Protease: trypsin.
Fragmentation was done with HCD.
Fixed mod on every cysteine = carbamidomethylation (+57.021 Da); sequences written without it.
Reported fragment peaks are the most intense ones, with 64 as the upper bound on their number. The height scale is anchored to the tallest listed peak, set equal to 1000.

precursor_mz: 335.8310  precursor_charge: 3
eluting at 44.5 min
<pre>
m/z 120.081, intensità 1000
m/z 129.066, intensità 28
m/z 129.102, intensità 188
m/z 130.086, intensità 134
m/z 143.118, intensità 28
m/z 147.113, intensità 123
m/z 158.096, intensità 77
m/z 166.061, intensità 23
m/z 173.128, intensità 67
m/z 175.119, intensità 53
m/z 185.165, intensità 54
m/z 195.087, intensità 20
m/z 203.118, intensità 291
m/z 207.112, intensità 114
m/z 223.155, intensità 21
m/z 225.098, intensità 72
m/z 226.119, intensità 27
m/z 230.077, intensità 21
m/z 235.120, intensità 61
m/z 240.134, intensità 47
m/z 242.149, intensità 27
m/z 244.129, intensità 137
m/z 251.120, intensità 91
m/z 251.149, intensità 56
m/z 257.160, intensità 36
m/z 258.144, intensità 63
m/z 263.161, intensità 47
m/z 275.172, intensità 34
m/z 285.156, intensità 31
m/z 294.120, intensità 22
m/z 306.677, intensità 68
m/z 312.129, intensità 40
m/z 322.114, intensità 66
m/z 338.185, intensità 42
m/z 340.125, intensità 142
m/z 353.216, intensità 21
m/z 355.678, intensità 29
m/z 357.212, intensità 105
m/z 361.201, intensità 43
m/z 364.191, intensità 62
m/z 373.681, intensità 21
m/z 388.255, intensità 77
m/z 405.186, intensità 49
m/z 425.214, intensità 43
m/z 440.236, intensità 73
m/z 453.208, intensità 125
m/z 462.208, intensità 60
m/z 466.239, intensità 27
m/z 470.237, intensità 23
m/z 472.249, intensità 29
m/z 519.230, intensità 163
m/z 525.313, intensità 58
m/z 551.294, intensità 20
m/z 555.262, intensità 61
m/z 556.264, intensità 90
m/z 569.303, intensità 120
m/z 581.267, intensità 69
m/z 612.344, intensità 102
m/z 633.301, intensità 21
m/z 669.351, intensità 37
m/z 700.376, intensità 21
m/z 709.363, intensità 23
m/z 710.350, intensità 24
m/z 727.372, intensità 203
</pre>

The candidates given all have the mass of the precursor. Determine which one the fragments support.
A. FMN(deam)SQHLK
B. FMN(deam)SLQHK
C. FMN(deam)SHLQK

Which one? C, FMN(deam)SHLQK.

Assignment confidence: 0.99
Peak identities: immonium F (120.08), y1-H2O (129.10), y1-NH3 (130.09), y1 (147.11), int HL-CO (223.16), int SH (225.10), int LQ (242.15), a2 (251.12), int HL (251.15), y2-H2O (257.16), y2-NH3 (258.14), y4 2+ (263.16), y2 (275.17), y5 2+ (306.68), int N(deam)SH-H2O (322.11), int N(deam)SH (340.13), y6-NH3 2+ (355.68), y6 2+ (364.19), y3 (388.26), int N(deam)SHL (453.21), int SHLQ (466.24), y4 (525.31), y5 (612.34), y6-H2O (709.36), y6-NH3 (710.35), y6 (727.37)